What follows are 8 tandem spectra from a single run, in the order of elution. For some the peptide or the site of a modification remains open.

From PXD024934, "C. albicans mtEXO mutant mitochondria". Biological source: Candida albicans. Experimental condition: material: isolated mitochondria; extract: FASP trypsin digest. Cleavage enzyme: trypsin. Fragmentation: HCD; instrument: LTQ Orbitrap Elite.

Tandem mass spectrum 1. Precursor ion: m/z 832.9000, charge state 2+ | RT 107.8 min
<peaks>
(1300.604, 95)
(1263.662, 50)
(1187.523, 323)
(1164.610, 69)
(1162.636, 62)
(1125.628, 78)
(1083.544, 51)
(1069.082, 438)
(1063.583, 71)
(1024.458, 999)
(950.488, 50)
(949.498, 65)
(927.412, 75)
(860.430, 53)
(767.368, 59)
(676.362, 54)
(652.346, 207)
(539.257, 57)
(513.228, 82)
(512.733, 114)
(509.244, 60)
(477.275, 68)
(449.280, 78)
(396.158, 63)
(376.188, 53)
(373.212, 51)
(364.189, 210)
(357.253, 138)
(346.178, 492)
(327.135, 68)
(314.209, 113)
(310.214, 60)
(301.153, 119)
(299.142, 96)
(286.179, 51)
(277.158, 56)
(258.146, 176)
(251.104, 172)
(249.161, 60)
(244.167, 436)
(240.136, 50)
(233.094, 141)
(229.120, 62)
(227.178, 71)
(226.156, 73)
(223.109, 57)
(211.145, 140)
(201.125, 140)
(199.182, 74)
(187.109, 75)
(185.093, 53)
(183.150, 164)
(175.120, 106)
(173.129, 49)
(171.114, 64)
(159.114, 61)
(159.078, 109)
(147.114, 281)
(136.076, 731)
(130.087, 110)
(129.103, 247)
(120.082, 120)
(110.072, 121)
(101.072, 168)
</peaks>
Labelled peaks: 175.120: y(1) +R; 539.257: y(5); 652.346: y(6) +L; 767.368: y(7) +D; 927.412: y(8) +C(cam); 1024.458: y(9) +P; 512.733: y(9)++; 1187.523: y(10) +Y; 1300.604: y(11) +L; 251.104: b(2) +YS; 364.189: b(3) +L; 477.275: b(4) +L; 233.094: b(2)-H2O; 346.178: b(3)-H2O; 223.109: a(2); 449.280: a(4); 171.114: internal LG; 173.129: internal SL-CO; 199.182: internal LL-CO; 201.125: internal SL; 227.178: internal LL; 229.120: internal DL; 240.136: internal LGS-H2O; 249.161: internal LY-CO; 258.146: internal LGS; 277.158: internal LY; 314.209: internal SLL; 136.076: Imm-Y
Candidates, best first:
1) YSLLYPC(cam)DLGSGYR selected as M+1 (confident)
Molecular formula: C75H110N18O23S
Explained intensity: 55%
Bonds covered: 9 of 13
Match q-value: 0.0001
Protein match: Nucleoporin (CAALFM_CR00230WA, A0A1D8PRM4)

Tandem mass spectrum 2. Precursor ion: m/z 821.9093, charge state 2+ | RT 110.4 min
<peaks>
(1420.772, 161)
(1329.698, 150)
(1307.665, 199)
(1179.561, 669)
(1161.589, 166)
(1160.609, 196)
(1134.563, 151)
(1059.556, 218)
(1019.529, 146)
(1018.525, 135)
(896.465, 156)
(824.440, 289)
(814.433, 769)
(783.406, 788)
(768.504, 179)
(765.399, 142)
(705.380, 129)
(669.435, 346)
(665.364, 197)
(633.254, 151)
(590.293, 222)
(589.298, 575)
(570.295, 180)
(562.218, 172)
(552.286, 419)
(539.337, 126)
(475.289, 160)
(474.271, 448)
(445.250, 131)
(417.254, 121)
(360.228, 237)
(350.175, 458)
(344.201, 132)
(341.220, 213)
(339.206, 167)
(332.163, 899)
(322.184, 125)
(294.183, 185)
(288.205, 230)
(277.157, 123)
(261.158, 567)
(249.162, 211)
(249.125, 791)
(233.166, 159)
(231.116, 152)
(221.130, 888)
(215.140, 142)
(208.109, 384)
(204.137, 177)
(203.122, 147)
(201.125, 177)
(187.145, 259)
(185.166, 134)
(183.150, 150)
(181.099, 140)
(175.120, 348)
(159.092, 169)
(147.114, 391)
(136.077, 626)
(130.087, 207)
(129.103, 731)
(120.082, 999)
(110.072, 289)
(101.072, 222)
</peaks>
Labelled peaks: 147.114: y(1) +K; 261.158: y(2) +N; 475.289: y(4) +TL; 1179.561: y(10); 249.125: b(2) +TF; 350.175: b(3) +T; 129.103: y(1)-H2O; 130.087: y(1)-NH3; 231.116: b(2)-H2O; 332.163: b(3)-H2O; 445.250: b(4)-H2O; 221.130: a(2); 120.082: Imm-F
Candidates, best first:
1) TFTLPSEDFETLNK selected as M+1 (fairly confident)
Molecular formula: C74H112N16O26
Explained intensity: 37%
Bonds covered: 6 of 13
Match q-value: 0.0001
Protein match: Glycerol 2-dehydrogenase (NADP(+)) (GCY1, Q5ADT4)

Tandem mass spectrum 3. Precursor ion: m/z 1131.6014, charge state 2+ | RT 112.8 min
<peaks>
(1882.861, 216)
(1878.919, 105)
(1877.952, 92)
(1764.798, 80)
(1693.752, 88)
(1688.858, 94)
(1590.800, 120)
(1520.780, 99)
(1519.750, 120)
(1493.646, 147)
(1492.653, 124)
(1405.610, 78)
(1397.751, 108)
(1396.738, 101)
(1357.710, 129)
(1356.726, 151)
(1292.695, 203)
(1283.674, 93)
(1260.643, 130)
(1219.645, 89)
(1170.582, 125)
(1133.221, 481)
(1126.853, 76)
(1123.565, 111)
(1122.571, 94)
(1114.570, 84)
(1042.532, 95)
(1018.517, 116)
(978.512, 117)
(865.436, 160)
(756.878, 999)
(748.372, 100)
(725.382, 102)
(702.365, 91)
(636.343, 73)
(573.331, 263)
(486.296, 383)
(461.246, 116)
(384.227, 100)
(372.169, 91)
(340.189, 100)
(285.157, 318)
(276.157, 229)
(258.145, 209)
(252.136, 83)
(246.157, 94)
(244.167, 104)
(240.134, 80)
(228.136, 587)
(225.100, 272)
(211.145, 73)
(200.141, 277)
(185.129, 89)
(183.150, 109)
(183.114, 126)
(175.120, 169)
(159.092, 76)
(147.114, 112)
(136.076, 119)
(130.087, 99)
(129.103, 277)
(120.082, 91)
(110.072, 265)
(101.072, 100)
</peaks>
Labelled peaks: 147.114: y(1) +K; 276.157: y(2) +E; 486.296: y(4) +PI; 573.331: y(5) +S; 702.365: y(6) +E; 865.436: y(7) +Y; 978.512: y(8) +L; 1219.645: y(10) +QL; 1356.726: y(11) +H; 1519.750: y(12) +Y; 1590.800: y(13) +A; 1877.952: y(16) +SSL; 228.136: b(2) +NL; 285.157: b(3) +G; 384.227: b(4) +V; 1042.532: b(10); 1170.582: b(11) +Q; 1283.674: b(12) +L; 1396.738: b(13) +L; 1688.858: b(15) +YE; 129.103: y(1)-H2O; 130.087: y(1)-NH3; 258.145: y(2)-H2O; 725.382: b(8)-NH3; 200.141: a(2); 1122.571: parent-NH3++; 183.150: internal PI-CO; 185.129: internal LA; 211.145: internal PI; 340.189: internal PIE; 372.169: internal AYH; 101.072: Imm-Q; 110.072: Imm-H; 136.076: Imm-Y; 1397.751: b(13) 13C
Candidates, best first:
1) NLGVSSLAYHQLLYESPIEK selected as M+1 (confident)
Molecular formula: C103H161N25O32
Explained intensity: 54%
Bonds covered: 15 of 19
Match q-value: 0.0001
Protein match: Uncharacterized protein (CAALFM_C106440CA, A0A1D8PDU6)

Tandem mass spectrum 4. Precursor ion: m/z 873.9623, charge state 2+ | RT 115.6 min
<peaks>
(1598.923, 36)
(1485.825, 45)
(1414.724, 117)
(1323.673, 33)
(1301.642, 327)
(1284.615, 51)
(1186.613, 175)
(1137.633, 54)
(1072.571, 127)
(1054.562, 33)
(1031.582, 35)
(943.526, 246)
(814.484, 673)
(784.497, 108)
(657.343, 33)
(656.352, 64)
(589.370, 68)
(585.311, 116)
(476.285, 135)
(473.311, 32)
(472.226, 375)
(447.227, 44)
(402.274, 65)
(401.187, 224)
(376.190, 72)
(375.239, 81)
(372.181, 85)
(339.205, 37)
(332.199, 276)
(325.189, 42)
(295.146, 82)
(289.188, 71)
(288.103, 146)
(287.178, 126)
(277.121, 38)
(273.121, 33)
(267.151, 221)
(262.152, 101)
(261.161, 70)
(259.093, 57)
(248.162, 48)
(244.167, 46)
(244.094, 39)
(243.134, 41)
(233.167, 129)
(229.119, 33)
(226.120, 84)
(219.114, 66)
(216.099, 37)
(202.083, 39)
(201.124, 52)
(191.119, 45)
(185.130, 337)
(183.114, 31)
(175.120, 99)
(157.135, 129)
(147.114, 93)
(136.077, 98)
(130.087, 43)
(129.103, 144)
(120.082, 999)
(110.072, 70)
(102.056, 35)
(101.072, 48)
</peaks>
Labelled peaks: 175.120: y(1) +R; 262.152: y(2) +S; 375.239: y(3) +L; 476.285: y(4) +T; 589.370: y(5) +L; 814.484: y(7) +PQ; 943.526: y(8) +E; 1072.571: y(9) +E; 1186.613: y(10) +N; 1301.642: y(11) +D; 1414.724: y(12) +L; 185.130: b(2) +IA; 332.199: b(3) +F; 1054.562: y(9)-H2O; 1284.615: y(11)-NH3; 157.135: a(2); 183.114: internal LS-H2O; 191.119: internal AF-CO; 201.124: internal LS; 216.099: internal NE-CO; 219.114: internal AF; 226.120: internal PQ; 229.119: internal LD; 233.167: internal FL-CO; 244.094: internal NE; 259.093: internal EE; 261.161: internal FL; 339.205: internal PQL; 376.190: internal FLD; 447.227: internal AFLD; 101.072: Imm-Q; 102.056: Imm-E; 120.082: Imm-F
Candidates, best first:
1) IAFLDNEEPQLTLSR selected as M+1 (confident)
Molecular formula: C77H124N20O26
Explained intensity: 64%
Bonds covered: 12 of 14
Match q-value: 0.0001
Protein match: DnaJ-related protein SCJ1 (CAALFM_C601460CA, A0A1D8PPM1)

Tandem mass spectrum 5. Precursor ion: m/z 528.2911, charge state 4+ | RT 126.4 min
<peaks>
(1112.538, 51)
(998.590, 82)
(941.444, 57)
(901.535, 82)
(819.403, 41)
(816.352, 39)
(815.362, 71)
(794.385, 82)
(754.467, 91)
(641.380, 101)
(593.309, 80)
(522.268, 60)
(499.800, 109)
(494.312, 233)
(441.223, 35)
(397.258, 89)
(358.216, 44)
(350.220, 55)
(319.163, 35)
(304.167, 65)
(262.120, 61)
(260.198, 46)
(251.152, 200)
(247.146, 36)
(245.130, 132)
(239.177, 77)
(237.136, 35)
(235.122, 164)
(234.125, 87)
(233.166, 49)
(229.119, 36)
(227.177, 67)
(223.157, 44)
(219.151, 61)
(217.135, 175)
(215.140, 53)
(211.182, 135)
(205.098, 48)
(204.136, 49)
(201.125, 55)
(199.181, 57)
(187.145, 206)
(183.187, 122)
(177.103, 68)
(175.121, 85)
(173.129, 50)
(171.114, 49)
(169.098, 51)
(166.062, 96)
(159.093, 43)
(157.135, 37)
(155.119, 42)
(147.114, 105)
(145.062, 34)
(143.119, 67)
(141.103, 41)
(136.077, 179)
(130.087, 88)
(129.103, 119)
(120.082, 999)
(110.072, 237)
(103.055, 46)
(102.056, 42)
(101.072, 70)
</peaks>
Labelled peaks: 147.114: y(1) +K; 260.198: y(2) +L; 397.258: y(3) +H; 494.312: y(4) +P; 641.380: y(5) +F; 754.467: y(6) +I; 901.535: y(7) +F; 998.590: y(8) +P; 499.800: y(8)++; 251.152: b(2) +IH; 350.220: b(3) +V; 522.268: b(5) +DG; 593.309: b(6) +A; 794.385: b(9) +SGG; 941.444: b(10) +F; 129.103: y(1)-H2O; 130.087: y(1)-NH3; 223.157: a(2); 141.103: internal AP-CO; 143.119: internal VA-CO; 145.062: internal SG; 169.098: internal AP; 171.114: internal VA; 177.103: internal GF-CO; 205.098: internal GF; 217.135: internal PF-CO; 219.151: internal FV-CO; 235.122: internal PH; 237.136: internal HV; 245.130: internal PF; 247.146: internal FV; 262.120: internal GGF; 304.167: internal GFV; 358.216: internal PFI; 110.072: Imm-H; 120.082: Imm-F
Candidates, best first:
1) IHVDGASGGFVAPFIFPHLK selected as M+1 (confident)
Molecular formula: C102H149N25O24
Explained intensity: 68%
Bonds covered: 14 of 19
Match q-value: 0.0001
Protein match: Glutamate decarboxylase (GAD1, A0A1D8PF79)

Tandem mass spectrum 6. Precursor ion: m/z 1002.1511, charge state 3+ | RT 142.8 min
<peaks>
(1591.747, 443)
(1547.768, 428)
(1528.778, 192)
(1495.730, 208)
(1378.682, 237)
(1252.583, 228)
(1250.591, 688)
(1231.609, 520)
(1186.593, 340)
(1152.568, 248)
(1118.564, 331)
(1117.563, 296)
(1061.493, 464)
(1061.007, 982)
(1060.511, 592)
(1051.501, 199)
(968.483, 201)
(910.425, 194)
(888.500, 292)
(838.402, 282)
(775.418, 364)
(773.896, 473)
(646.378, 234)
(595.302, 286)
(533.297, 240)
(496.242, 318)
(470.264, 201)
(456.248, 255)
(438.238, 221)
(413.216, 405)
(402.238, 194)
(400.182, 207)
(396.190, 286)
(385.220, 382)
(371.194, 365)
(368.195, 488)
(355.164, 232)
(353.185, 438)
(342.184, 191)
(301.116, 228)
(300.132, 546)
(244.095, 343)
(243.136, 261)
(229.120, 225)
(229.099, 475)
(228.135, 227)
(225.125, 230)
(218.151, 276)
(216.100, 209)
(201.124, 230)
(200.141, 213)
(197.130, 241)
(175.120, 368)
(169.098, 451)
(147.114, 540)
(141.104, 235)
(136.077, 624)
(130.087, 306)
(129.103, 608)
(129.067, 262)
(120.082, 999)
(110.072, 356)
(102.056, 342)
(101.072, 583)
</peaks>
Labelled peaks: 147.114: y(1) +K; 218.151: y(2) +A; 533.297: y(5) +SDL; 646.378: y(6) +L; 775.418: y(7) +E; 888.500: y(8) +I; 1117.563: y(10) +ND; 1231.609: y(11) +N; 1378.682: y(12) +F; 773.896: y(14)++ +PA; 838.402: y(15)++ +E; 301.116: b(3) +QGD; 400.182: b(4) +V; 129.103: y(1)-H2O; 130.087: y(1)-NH3; 200.141: y(2)-H2O; 201.124: y(2)-NH3; 1528.778: y(14)-H2O; 496.242: b(5)-NH3; 595.302: b(6)-NH3; 101.072: a(1); 456.248: internal IVNE; 102.056: Imm-E; 120.082: Imm-F; 1118.564: y(10) 13C
Candidates, best first:
1) QGDVIVNEIEDDEPAFNNDIELSDLAK selected as M+2 (fairly confident)
Molecular formula: C128H200N32O51
Explained intensity: 39%
Bonds covered: 13 of 26
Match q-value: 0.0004
Protein match: Endoplasmic reticulum-Golgi intermediate compartment protein (ERV46, Q59X92)

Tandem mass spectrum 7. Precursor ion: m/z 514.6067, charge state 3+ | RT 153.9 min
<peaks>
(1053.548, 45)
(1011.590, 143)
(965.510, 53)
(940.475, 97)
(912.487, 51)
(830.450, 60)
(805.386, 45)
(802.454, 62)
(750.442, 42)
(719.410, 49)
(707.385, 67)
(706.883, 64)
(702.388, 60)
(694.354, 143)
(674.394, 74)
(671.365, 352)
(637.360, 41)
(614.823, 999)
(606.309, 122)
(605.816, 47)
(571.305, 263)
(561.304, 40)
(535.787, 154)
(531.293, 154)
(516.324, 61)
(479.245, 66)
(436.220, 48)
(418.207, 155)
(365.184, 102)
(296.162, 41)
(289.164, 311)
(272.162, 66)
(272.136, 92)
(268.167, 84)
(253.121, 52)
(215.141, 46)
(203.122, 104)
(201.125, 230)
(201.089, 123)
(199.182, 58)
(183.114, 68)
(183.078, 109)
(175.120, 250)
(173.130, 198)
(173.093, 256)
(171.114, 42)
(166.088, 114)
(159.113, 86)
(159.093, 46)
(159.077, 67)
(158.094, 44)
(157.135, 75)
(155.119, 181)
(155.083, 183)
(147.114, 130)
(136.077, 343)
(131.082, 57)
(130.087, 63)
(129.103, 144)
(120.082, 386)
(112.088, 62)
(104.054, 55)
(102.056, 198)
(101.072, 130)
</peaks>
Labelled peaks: -
Candidates, best first: no reliable match

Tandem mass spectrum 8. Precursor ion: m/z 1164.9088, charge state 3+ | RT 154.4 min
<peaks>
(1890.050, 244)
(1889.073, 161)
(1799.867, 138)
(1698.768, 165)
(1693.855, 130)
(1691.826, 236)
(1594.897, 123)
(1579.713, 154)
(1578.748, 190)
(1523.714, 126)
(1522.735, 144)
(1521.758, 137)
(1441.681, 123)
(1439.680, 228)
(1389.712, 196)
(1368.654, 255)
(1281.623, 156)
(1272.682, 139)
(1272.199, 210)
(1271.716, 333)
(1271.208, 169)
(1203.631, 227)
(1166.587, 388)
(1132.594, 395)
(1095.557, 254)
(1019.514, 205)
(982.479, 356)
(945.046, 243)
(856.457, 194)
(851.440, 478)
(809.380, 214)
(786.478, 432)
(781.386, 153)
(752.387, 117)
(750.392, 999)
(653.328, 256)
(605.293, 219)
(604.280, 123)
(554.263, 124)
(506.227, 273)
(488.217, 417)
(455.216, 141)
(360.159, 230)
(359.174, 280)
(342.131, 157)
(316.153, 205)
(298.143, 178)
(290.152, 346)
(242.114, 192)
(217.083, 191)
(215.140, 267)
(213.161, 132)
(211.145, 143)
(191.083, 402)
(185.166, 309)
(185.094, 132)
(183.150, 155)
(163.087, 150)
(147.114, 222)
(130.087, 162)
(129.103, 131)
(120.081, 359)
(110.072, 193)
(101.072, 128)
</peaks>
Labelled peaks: 147.114: y(1) +K; 653.328: y(5); 750.392: y(6) +P; 851.440: y(7) +T; 982.479: y(8) +M; 1095.557: y(9) +L; 1166.587: y(10) +A; 1281.623: y(11) +D; 1368.654: y(12) +S; 1439.680: y(13) +A; 1799.867: y(17); 213.161: b(2) +IV; 809.380: b(7); 1019.514: b(9) +PL; 1132.594: b(10) +I; 1203.631: b(11) +A; 1521.758: b(14) +SC(cam)A; 1578.748: b(15) +G; 1691.826: b(16) +I; 129.103: y(1)-H2O; 130.087: y(1)-NH3; 1522.735: y(14)-H2O; 1523.714: y(14)-NH3; 1272.682: b(12)-H2O; 185.166: a(2); 781.386: a(7); 183.150: internal PL-CO; 211.145: internal PL; 215.140: internal IT; 217.083: internal TD; 316.153: internal VTD; 360.159: internal DML; 604.280: internal PFDML; 110.072: Imm-H; 120.081: Imm-F
Candidates, best first:
1) IVTDENHPLIASC(cam)AGITGTTASDALMTPFDMLK selected as M+2 (confident)
Molecular formula: C150H244N38O51S3
Explained intensity: 58%
Bonds covered: 18 of 32
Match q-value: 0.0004
Protein match: Mitochondrial thiamine pyrophosphate carrier 1 (MRS4, Q5A2T7)